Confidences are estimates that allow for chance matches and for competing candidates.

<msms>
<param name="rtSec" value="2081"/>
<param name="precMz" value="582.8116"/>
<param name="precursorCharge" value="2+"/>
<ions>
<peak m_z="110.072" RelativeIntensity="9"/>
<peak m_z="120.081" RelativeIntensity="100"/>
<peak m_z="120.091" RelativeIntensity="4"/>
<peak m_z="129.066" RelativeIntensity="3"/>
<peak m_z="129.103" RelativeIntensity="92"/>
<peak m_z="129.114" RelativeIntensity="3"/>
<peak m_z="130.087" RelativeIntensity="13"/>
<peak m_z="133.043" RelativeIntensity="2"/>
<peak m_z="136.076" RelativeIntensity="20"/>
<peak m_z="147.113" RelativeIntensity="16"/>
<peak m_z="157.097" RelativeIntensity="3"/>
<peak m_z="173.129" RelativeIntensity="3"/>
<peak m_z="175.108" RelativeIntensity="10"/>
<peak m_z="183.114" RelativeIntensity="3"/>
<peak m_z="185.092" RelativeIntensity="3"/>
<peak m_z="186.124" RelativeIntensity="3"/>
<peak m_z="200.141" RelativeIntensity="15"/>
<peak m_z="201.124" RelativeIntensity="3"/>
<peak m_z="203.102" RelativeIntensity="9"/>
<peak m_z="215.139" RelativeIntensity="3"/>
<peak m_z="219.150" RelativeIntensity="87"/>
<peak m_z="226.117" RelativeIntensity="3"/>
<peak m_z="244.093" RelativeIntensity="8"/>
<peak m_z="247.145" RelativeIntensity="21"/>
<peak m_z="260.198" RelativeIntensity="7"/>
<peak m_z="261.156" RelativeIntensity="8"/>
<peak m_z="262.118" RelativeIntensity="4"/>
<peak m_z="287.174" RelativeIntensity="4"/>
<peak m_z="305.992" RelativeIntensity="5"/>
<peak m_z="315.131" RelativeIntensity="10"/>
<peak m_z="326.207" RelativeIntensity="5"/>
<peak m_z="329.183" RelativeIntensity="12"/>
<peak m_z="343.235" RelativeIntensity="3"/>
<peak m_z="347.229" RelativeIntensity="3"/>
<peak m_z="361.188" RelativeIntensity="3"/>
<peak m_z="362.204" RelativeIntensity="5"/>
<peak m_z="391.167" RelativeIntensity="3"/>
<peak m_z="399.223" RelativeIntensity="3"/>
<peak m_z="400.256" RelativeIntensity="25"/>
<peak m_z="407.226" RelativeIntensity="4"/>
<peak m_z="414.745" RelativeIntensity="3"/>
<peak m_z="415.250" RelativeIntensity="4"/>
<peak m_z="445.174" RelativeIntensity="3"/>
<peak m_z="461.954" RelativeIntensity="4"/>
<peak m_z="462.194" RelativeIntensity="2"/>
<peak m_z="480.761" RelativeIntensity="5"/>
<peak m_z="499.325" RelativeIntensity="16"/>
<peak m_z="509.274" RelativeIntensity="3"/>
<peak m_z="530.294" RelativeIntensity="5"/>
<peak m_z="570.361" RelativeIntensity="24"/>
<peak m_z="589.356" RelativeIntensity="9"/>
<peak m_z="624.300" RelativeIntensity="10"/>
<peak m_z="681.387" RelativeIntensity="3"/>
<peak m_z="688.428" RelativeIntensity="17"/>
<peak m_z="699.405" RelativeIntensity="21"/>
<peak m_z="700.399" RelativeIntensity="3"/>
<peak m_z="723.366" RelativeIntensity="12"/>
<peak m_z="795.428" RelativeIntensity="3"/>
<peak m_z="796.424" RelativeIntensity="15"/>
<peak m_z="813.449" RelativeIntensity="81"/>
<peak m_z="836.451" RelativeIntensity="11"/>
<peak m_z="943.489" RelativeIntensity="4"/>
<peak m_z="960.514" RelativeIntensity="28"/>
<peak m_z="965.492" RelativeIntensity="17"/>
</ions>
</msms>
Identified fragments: y1+ +K 147.11 | y2+ +N 261.16 | y3+ +T 362.20 | y4+ +F 509.27 | y5+ +D 624.30 | y6+ +V 723.37 | y7+ +I 836.45 | y8+ +E 965.49 | b2+ +AK 200.14 | b3+ +E 329.18 | y1-H2O+ 129.10 | y1-NH3+ 130.09 | b2-NH3+ 183.11 | F immonium 120.08
Suggested sequence: AKEIVDFTNK [fairly high]
Mods: none
Elemental formula: C52H85N13O17
Matched intensity: 38%
Bond coverage: 8 of 9
Protein match: DNA helicase, UvrD/REP type (CD630_13300, Q18BJ7)
Measured neutral mass: 1163.609 Da
Cleavage: one end was not made by the enzyme

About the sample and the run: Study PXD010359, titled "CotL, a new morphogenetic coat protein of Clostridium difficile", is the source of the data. The sample was obtained from Clostridioides difficile 630. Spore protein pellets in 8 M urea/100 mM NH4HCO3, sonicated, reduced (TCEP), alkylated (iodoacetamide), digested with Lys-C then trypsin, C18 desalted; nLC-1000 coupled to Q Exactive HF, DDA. The sample: strain: 630; material: spores; extract: total spore proteins, urea 8 M. The sample was digested using trypsin. Instrument = Q Exactive HF; fragmentation = HCD.